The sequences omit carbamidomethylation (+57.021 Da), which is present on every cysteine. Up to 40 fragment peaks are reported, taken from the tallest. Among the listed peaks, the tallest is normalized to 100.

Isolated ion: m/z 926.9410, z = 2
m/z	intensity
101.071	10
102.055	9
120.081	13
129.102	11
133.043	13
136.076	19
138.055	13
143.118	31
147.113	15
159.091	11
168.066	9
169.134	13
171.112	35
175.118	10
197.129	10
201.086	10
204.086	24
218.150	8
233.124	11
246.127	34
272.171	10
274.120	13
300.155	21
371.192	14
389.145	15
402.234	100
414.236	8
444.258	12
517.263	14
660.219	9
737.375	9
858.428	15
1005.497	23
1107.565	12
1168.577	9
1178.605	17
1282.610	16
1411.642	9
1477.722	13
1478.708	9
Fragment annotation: 147.113 (y1) | 218.150 (y2) | 402.234 (y4) | 517.263 (y5) | 858.428 (y8) | 1005.497 (y9) | 1282.610 (y11) | 1411.642 (y12) | 171.112 (b2) | 300.155 (b3) | 371.192 (b4) | 129.102 (y1-H2O) | 143.118 (a2) | 201.086 (EA internal) | 102.055 (imm E) | 120.081 (imm F) | 136.076 (imm Y)
Best match: GLEAAENYFNNLDPSAK
Reliability: 99%
Modifications: none
Molecular formula: C81H121N21O29
Error: +1.9 ppm
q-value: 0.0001
Neutral mass: 1851.867 Da
Residues the ladder does not order: G1-L2, N7-Y8, N10-L12, P14-S15

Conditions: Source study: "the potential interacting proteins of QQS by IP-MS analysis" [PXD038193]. The sample analysed here came from Arabidopsis thaliana. Sample conditions: material: anthers; time: flower stage 12-15; genotype: wild type; extract: anti-FLAG immunoprecipitation. Protein digestion was performed with trypsin. For these measurements the instrument was LTQ and fragmentation was done by HCD.